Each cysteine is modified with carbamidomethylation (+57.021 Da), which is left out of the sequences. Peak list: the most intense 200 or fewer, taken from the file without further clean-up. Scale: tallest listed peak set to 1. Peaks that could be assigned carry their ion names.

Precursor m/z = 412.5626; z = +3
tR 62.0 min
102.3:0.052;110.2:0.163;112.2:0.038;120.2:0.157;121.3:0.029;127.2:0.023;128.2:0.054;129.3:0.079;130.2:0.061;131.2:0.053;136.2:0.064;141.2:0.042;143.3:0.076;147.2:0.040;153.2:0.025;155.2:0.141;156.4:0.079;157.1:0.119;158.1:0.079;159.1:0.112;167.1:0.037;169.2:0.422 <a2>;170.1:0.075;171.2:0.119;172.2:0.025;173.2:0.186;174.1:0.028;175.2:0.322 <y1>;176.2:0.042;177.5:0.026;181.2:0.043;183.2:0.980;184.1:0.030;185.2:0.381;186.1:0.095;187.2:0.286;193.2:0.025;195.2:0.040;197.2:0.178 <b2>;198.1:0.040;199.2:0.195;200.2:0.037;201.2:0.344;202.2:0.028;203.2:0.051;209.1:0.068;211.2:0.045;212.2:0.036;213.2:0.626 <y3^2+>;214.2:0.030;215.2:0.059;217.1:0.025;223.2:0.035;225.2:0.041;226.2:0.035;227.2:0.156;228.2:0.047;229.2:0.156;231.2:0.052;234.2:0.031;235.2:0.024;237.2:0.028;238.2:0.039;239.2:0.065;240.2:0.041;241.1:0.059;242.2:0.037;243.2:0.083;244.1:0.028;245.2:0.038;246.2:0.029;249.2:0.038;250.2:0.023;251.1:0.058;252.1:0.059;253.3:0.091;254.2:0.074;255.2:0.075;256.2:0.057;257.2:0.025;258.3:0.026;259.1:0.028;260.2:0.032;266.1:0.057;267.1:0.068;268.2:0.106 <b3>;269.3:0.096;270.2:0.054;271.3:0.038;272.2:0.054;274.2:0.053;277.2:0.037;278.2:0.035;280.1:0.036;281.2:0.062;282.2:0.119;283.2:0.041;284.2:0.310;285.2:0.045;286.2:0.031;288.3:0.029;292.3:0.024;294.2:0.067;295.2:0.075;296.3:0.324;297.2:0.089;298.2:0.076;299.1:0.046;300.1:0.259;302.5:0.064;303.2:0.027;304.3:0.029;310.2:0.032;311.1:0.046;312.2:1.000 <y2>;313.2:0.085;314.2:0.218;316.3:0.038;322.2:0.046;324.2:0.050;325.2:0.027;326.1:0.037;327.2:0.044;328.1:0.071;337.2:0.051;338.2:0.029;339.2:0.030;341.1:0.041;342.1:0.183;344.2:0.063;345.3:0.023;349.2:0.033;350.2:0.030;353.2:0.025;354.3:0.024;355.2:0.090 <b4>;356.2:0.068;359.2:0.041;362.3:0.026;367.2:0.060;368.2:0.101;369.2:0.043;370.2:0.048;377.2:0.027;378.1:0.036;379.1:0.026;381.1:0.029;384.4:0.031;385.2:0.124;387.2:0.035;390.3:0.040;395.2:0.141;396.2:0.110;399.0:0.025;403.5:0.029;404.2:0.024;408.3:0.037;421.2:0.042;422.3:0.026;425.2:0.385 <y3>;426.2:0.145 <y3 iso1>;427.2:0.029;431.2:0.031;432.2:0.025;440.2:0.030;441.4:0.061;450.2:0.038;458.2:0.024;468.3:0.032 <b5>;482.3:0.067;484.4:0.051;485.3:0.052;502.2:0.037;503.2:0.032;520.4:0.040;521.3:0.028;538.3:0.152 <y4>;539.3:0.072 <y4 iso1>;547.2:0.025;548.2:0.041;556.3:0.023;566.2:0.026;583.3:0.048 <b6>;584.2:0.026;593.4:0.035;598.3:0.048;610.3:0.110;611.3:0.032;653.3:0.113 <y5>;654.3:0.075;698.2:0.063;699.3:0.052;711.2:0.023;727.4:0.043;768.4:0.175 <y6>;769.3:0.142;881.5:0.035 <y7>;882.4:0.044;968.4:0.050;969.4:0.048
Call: PVASLDDILHR 99%
Calculated mass: 1234.6670 Da
Error: -0.8 ppm
Matched intensity: 24%
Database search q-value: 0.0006

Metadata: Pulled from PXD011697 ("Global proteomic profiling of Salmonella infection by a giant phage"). Species sampled: Salmonella phage SPN3US. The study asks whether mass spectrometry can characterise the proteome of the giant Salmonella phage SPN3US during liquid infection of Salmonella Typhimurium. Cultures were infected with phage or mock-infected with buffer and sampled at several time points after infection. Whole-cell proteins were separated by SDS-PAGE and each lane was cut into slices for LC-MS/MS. Conditions of this sample: material: cells; medium: M9CA medium with glucose. Proteins were digested with trypsin. MS instrument: Orbitrap Fusion Lumos. Expect fragment mass errors of up to 0.5 m/z.